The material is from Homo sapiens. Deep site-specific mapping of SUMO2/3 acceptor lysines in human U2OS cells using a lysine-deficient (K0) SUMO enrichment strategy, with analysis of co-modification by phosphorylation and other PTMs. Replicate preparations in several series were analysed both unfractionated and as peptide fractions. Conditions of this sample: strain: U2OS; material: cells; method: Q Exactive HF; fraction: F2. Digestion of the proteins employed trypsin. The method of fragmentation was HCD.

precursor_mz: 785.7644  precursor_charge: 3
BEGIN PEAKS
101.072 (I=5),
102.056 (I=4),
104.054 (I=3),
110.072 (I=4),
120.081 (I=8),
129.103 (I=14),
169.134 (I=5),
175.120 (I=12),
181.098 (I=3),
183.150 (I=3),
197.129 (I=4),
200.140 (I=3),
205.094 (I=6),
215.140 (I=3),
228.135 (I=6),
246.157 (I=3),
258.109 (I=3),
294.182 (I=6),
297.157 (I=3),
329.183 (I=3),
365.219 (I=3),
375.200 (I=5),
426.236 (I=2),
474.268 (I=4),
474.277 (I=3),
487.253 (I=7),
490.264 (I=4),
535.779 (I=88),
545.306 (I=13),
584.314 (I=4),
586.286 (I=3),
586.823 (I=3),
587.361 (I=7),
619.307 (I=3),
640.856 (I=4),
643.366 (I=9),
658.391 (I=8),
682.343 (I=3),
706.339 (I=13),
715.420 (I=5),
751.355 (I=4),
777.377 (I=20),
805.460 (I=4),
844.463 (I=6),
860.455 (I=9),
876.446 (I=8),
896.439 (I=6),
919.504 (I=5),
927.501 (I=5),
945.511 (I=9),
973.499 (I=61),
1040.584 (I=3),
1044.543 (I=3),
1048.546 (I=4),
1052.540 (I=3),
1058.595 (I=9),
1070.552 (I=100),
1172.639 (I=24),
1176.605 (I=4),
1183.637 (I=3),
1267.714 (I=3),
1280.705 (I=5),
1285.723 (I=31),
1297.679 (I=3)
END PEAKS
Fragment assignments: 175.120 is y1 +R | 490.264 is y4 +TVD | 619.307 is y5 +E | 706.339 is y6 +S | 777.377 is y7 +A | 876.446 is y8 +V | 973.499 is y9 +P | 487.253 is y9^2 | 1070.552 is y10 +P | 535.779 is y10^2 | 1183.637 is y11 +L | 1297.679 is y12 +N | 474.277 is b4 | 587.361 is b5 +L | 294.182 is b5^2 | 715.420 is b6 +Q | 844.463 is b7 +E | 945.511 is b8 +T | 1058.595 is b9 +L | 1172.639 is b10 +N | 586.823 is b10^2 | 1285.723 is b11 +L | 643.366 is b11^2 | 1052.540 is y10-H2O | 1048.546 is y19-H2O^2 | 927.501 is b8-H2O | 1040.584 is b9-H2O | 1267.714 is b11-H2O | 169.134 is int(PV-CO) | 197.129 is int(PV) | 200.140 is int(LN-CO) | 215.140 is int(LT) | 228.135 is int(LN) | 258.109 is int(QE) | 329.183 is int(TLN) | 365.219 is int(PPVA) | 101.072 is imm(Q) | 102.056 is imm(E) | 104.054 is imm(M)
Candidates, best first:
1. KLTMLQETLNLPPVASETVDR, confident
Formula: C102H175N27O34S
Calculated mass: 2354.2515 Da
Matched intensity: 79%
Bond coverage: 15 of 20
Organism: Homo sapiens
Order not fixed by the main ion series: K1-M4, T18-D20